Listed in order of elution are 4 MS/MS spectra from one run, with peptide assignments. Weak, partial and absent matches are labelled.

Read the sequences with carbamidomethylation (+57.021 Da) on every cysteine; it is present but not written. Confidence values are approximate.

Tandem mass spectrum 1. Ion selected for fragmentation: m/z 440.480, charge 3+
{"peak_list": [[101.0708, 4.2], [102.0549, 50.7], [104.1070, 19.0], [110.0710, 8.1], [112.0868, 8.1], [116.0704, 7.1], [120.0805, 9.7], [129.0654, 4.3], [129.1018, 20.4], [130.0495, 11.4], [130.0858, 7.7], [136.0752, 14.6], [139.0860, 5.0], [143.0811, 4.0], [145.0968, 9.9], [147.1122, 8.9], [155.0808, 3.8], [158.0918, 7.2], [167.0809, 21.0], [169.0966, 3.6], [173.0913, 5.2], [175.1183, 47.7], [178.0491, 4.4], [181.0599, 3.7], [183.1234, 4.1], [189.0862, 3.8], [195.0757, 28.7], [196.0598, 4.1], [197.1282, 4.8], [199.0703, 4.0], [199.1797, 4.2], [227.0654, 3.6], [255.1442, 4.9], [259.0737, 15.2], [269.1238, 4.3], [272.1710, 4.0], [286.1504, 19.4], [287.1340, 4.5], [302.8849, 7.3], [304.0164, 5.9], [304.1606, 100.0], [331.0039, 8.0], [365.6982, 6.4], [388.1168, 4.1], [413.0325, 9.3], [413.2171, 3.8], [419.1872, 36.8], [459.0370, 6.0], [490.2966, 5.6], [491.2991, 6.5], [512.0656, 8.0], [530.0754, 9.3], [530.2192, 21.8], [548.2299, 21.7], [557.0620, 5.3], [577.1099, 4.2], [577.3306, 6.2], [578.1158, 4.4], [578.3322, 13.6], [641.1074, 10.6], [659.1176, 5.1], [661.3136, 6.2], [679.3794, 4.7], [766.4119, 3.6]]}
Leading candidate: EM(ox)EAELEDER and an iron(III) ion in place of three protons (+52.911 Da), position not fixed by the fragments, 90%
Annotation:
175.1183 → y1
304.1606 → y2
419.1872 → y3
548.2299 → y4
661.3136 → y5
459.0370 → b3
530.0754 → b4
659.1176 → b5
158.0918 → y1-NH3
286.1504 → y2-H2O
287.1340 → y2-NH3
530.2192 → y4-H2O
259.0737 → b2-H2O
512.0656 → b4-H2O
641.1074 → b5-H2O
102.0549 → a1
112.0868 → R-NH3 immonium

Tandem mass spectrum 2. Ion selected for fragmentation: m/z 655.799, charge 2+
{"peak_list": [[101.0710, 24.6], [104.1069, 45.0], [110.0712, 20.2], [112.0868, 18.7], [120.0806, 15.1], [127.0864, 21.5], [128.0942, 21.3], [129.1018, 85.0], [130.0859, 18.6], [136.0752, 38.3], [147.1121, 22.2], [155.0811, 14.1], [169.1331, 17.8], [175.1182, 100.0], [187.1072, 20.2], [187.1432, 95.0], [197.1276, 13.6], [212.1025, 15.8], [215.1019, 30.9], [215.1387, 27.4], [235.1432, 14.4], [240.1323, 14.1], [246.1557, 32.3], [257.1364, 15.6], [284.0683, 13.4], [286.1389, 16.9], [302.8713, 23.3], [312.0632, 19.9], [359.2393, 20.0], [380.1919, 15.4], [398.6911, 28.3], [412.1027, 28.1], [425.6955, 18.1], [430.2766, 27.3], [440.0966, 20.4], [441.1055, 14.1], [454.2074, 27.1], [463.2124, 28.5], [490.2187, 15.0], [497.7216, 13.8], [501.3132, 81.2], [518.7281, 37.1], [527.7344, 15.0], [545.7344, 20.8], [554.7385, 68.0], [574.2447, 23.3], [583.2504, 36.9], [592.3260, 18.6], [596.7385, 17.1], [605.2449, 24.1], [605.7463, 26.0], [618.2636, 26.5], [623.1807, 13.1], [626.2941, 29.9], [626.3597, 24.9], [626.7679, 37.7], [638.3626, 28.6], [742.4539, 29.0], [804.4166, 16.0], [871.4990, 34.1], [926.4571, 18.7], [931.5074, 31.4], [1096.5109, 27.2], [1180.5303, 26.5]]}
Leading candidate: KEEELQAALAR with an iron(III) ion in place of three protons (+52.911 Da) (unlocalised), 90%
Annotation:
175.1182 → y1
246.1557 → y2
359.2393 → y3
430.2766 → y4
501.3132 → y5
742.4539 → y7
871.4990 → y8
440.0966 → b3
412.1027 → a3
101.0710 → Q immonium
112.0868 → R-NH3 immonium

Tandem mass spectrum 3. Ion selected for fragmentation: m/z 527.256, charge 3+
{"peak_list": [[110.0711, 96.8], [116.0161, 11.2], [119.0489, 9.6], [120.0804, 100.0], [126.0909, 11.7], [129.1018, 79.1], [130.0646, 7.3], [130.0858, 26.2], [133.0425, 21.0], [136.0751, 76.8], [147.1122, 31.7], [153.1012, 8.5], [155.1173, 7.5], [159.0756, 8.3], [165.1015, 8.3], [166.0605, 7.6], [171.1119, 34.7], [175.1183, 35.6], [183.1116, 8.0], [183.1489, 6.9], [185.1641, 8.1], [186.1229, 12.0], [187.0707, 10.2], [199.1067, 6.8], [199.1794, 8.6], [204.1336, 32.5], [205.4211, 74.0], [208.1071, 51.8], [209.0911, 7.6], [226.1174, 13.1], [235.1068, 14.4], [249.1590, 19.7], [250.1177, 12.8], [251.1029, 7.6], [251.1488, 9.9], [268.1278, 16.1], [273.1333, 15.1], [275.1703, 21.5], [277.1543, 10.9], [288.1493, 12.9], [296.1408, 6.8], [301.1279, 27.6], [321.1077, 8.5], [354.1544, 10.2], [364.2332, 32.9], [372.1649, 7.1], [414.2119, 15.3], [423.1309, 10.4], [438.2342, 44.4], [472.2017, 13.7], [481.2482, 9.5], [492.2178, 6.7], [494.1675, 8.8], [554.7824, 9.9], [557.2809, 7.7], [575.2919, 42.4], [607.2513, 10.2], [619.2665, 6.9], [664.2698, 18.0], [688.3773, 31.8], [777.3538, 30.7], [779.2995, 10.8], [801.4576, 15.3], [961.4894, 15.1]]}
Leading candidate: (ac)-DKADFCIIHYAGK, 80% or anything else, 20%
Annotation:
147.1122 → y1
204.1336 → y2
275.1703 → y3
438.2342 → y4
575.2919 → y5
288.1493 → y5++
688.3773 → y6
801.4576 → y7
961.4894 → y8
481.2482 → y8++
554.7824 → y9++
472.2017 → b4
619.2665 → b5
779.2995 → b6
129.1018 → y1-H2O
130.0858 → y1-NH3
186.1229 → y2-H2O
268.1278 → b2-H2O
159.0756 → int. AD-CO
187.0707 → int. AD
235.1068 → int. YA
251.1488 → int. IH
273.1333 → int. HY-CO
301.1279 → int. HY
364.2332 → int. IIH
372.1649 → int. HYA
414.2119 → int. IHY
423.1309 → int. DFC
494.1675 → int. ADFC
110.0711 → H immonium
120.0804 → F immonium
133.0425 → C(cam) immonium
136.0751 → Y immonium

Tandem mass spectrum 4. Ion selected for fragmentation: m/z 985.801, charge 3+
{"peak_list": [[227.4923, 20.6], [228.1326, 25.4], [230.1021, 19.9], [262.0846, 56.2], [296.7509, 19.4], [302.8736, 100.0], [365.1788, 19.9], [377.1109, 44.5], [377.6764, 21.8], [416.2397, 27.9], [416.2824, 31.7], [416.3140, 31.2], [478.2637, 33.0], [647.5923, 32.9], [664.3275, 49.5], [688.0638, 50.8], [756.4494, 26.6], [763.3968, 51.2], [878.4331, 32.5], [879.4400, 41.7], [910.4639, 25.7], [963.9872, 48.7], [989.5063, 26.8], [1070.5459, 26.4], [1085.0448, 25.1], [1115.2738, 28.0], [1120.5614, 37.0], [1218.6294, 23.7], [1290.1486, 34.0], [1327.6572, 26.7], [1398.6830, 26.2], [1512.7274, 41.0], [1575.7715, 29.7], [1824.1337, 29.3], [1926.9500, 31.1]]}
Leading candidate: NM(ox)DPLNDNVTSLLNASSDKFVADLW(diox)K, 40% or anything else, 60%
Annotation:
365.1788 → y2
478.2637 → y3
664.3275 → y5
763.3968 → y6
910.4639 → y7
1327.6572 → y11
1398.6830 → y12
1512.7274 → y13
963.9872 → y17++
1070.5459 → y19++
1290.1486 → y23++
262.0846 → b2
377.1109 → b3
228.1326 → int. LN

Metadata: Sample species: Mus musculus. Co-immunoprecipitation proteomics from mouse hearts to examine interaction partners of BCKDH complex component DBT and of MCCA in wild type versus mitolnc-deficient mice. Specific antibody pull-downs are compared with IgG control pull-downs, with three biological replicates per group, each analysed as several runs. Sample conditions: genotype: wild type; treatment: anti-MCCA antibody pull-down. The peptides result from digestion with trypsin. Fragmentation: HCD; instrument: Q Exactive.